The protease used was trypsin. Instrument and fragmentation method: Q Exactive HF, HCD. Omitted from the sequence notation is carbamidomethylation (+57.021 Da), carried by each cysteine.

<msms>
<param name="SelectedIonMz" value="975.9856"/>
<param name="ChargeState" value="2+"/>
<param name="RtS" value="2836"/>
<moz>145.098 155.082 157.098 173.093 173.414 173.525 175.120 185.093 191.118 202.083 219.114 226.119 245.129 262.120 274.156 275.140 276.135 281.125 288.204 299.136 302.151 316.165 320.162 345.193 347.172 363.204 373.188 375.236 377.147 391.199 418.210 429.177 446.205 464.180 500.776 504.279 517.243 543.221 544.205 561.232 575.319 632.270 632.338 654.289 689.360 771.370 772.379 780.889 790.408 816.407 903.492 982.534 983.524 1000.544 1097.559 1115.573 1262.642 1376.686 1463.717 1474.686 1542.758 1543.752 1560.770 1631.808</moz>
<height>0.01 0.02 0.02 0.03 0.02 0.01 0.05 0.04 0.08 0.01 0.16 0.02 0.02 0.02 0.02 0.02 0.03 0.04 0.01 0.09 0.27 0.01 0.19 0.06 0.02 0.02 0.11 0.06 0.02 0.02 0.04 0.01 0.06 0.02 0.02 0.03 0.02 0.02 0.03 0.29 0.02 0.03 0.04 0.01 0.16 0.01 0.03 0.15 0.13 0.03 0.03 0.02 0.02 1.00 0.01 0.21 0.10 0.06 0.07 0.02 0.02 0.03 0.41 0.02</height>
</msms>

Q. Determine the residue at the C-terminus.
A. Residue: arginine (R).

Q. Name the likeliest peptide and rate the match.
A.
1. FATAPSNFDPLTGGAESIR [confident]

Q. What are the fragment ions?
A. 145.098 is int. AT-CO; 155.082 is int. AT-H2O; 157.098 is int. PS-CO; 173.093 is int. AT; 175.120 is y1; 185.093 is int. PS; 191.118 is a2; 202.083 is int. SN; 219.114 is b2; 262.120 is int. NF; 281.125 is int. PSN-H2O; 288.204 is y2; 299.136 is int. PSN; 302.151 is b3-H2O; 320.162 is b3; 363.204 is a4; 373.188 is b4-H2O; 375.236 is y3; 377.147 is int. NFD; 391.199 is b4; 446.205 is int. PSNF; 464.180 is int. SNFD; 500.776 is y10++; 504.279 is y4; 561.232 is int. PSNFD; 575.319 is y5; 632.338 is y6; 689.360 is y7; 772.379 is y15-NH3++; 780.889 is y15++; 790.408 is y8; 816.407 is y16++; 903.492 is y9; 982.534 is y10-H2O; 983.524 is y10-NH3; 1000.544 is y10; 1097.559 is y11-H2O; 1115.573 is y11; 1262.642 is y12; 1376.686 is y13; 1463.717 is y14; 1542.758 is y15-H2O; 1543.752 is y15-NH3; 1560.770 is y15; 1631.808 is y16

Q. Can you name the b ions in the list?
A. b2, b3 and b4.

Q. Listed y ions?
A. y1, y2, y3, y4, y5, y6, y7, y8, y9, y10, y11, y12, y13, y14, y15 and y16.

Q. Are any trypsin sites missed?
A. Missed cleavages: none.

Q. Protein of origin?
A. EfeO-type cupredoxin-like domain-containing protein (NITINOP_0638, A0A0S4KQI3), residues 119 to 137.